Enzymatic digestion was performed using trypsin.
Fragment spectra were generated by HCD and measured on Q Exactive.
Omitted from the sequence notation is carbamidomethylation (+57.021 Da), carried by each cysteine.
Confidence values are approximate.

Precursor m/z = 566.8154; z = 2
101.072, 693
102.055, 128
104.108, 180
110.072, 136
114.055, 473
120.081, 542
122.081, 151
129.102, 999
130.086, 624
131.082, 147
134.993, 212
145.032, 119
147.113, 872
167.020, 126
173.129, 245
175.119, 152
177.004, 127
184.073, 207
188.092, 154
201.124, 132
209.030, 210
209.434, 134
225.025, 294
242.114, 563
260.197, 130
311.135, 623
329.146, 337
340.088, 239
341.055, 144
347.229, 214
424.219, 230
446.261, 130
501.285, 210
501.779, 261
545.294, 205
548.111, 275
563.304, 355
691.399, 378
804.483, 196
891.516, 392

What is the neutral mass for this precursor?
1131.616 Da, which is the difference m/z − 1.00728 multiplied by 2.

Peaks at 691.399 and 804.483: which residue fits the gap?
The residue mass of leucine or isoleucine (L/I) is 113.084, which matches the gap of 113.084.

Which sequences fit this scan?
#1 [Acetyl]-AQSLKSESIK | 0.99

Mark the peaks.
129.102: y(1)-H2O, 147.113: y(1), 101.072: imm(Q), 130.086: y(1)-NH3, 311.135: b(3)-H2O, 242.114: b(2), 114.055: b(1), 891.516: y(8), 691.399: y(6), 563.304: y(5), 329.146: b(3), 501.779: y(9)-NH3^2+, 173.129: SL-CO internal, 424.219: b(4)-H2O, 347.229: y(3), 501.285: y(9)-H2O^2+, 545.294: y(5)-H2O, 804.483: y(7), 201.124: SL internal, 446.261: y(8)^2+, 260.197: y(2), 102.055: imm(E)